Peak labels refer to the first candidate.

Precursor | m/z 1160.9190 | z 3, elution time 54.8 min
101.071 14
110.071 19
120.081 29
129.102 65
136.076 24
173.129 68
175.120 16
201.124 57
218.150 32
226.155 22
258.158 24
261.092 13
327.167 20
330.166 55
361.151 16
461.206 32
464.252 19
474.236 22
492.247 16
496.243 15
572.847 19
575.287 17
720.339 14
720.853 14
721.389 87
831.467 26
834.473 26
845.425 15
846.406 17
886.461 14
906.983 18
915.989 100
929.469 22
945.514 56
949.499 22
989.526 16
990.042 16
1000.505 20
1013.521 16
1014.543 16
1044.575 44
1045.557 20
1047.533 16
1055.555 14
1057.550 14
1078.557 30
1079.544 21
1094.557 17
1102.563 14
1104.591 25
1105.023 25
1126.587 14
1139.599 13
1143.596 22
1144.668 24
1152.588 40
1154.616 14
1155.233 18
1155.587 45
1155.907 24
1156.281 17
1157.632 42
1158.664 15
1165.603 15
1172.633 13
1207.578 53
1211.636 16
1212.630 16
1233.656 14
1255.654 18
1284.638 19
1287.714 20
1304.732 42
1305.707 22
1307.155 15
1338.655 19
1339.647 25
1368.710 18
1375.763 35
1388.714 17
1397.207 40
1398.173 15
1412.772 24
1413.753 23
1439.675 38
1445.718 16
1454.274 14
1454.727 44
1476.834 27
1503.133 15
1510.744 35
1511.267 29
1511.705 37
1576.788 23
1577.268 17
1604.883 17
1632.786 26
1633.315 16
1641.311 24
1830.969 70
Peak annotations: y2 at 218.150, y4 at 496.243, y6 at 721.389, y7 at 834.473, y8 at 949.499, y9 at 1078.557, y10 at 1207.578, y12 at 1439.675, y12(2+) at 720.339, y28(2+) at 1510.744, b2 at 201.124, b3 at 330.166, b4 at 461.206, b13 at 1412.772, b18(2+) at 929.469, y1-18 at 129.102, y27-17(2+) at 1445.718, a2 at 173.129, precursor-17(3+) at 1155.233, internal PKYDA at 575.287, immonium Q at 101.071, immonium Y at 136.076
Best candidate: TVEMLDGVQARLVGAMGELATMEEDLPKYDAK, probability 90%
Modifications: none | Monoisotopic mass: 3479.6986 Da | Mass error: +10.5 ppm | Share of listed intensity explained: 30% | Cleavages seen: 13 of 31 | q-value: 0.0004 | Protein: Corrinoid adenosyltransferase (Amuc_0913, B2UQL0) | Precursor neutral mass: 3479.735 Da

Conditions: Source species: Akkermansia muciniphila ATCC BAA-835. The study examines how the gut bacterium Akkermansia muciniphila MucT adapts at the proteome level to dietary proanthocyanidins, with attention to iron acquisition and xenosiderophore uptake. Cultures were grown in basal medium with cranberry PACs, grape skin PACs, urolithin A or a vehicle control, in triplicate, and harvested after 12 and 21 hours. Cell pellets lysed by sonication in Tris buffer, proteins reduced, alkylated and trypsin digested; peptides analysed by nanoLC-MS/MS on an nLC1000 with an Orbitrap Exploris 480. Recorded for this sample: strain: MucT (ATCC BAA-835); material: cells; medium: basal medium; treatment: vehicle control; time: 21 h. The proteins had been digested by trypsin. Spectra were recorded on Orbitrap Exploris 480 using HCD fragmentation.